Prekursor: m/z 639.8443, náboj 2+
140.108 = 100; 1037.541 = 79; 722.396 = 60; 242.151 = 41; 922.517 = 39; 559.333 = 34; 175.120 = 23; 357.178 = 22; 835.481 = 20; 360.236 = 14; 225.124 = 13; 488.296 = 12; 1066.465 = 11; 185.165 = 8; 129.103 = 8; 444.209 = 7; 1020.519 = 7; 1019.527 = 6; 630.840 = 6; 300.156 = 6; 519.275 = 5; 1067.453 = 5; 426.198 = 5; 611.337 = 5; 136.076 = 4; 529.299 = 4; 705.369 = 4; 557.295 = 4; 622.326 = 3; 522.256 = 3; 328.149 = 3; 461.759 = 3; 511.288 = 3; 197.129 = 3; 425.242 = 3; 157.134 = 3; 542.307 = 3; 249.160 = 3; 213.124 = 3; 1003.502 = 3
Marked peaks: 175.12 (y1+); 360.24 (y3+); 488.30 (y4+); 559.33 (y5+); 722.40 (y6+); 835.48 (y7+); 922.52 (y8+); 461.76 (y8++); 1037.54 (y9+); 519.28 (y9++); 611.34 (y10++); 242.15 (b2+); 357.18 (b3+); 444.21 (b4+); 557.30 (b5+); 542.31 (y5-NH3+); 705.37 (y6-NH3+); 1019.53 (y9-H2O+); 1020.52 (y9-NH3+); 225.12 (b2-NH3+); 426.20 (b4-H2O+); 529.30 (a5+); 630.84 (prec-H2O++); 300.16 (internal-K[Propionyl]D); 136.08 (Y immonium)
Hits:
1. GK[Propionyl]DSLYAQGKR (prob. 0.90)
Mods: propionylation on K2
Monoisotopic mass: 1277.6728 Da
Precursor mass error: +1.0 ppm
Intensity explained: 72%
Bond coverage: 9 of 10
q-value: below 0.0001
From protein: Large ribosomal subunit protein eL42 (RPL36A, P83881)
Location: 29-39
Measured neutral mass: 1277.674 Da
Stretches of unproven order: G9-K10

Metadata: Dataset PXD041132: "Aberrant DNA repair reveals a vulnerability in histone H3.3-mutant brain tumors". Sample origin: Homo sapiens. Experimental condition: strain: U2OS; material: cells (histone gel bands from total extract). Cleavage enzyme: trypsin. Fragmentation was carried out by HCD, with Q Exactive HF as the instrument.